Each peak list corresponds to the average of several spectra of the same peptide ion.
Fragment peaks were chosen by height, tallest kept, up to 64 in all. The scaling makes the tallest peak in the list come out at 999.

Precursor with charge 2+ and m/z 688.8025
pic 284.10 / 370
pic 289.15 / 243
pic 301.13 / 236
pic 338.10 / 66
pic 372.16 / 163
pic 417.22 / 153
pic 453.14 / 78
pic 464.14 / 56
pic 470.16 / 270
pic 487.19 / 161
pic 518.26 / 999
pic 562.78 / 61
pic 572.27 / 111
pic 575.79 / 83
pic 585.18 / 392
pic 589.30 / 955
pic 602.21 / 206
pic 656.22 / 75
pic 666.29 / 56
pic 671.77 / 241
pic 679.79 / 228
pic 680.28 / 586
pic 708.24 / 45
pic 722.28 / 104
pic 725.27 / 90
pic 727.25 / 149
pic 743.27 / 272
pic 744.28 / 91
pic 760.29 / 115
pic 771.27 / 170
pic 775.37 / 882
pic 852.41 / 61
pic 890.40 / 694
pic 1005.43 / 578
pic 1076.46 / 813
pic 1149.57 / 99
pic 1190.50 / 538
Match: WNADDWATQGGR
Estimated confidence: secure, 99%
Other contenders: n/a
Modifications: none
Formula: C59H81N19O20
Calculated monoisotopic mass: 1375.5905 Da
Cleavages seen: 9 of 11
Residues whose order the peaks leave open: G10-R12
Peak assignments:
pic 284.10 / 370 = b2-17
pic 289.15 / 243 = y3
pic 301.13 / 236 = b2
pic 338.10 / 66 = unknown
pic 372.16 / 163 = b3
pic 417.22 / 153 = y4
pic 453.14 / 78 = unknown
pic 464.14 / 56 = unknown
pic 470.16 / 270 = b4-17
pic 487.19 / 161 = b4
pic 518.26 / 999 = y5
pic 562.78 / 61 = unknown
pic 572.27 / 111 = y6-17
pic 575.79 / 83 = unknown
pic 585.18 / 392 = b5-17
pic 589.30 / 955 = y6
pic 602.21 / 206 = b5
pic 656.22 / 75 = unknown
pic 666.29 / 56 = unknown
pic 671.77 / 241 = unknown
pic 679.79 / 228 = parent-18^2
pic 680.28 / 586 = parent-17^2
pic 708.24 / 45 = unknown
pic 722.28 / 104 = unknown
pic 725.27 / 90 = unknown
pic 727.25 / 149 = unknown
pic 743.27 / 272 = unknown
pic 744.28 / 91 = unknown
pic 760.29 / 115 = unknown
pic 771.27 / 170 = b6-17
pic 775.37 / 882 = y7
pic 852.41 / 61 = unknown
pic 890.40 / 694 = y8
pic 1005.43 / 578 = y9
pic 1076.46 / 813 = y10
pic 1149.57 / 99 = unknown
pic 1190.50 / 538 = y11

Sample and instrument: Taxon: Zea mays. The technique used to fragment the peptides was CID.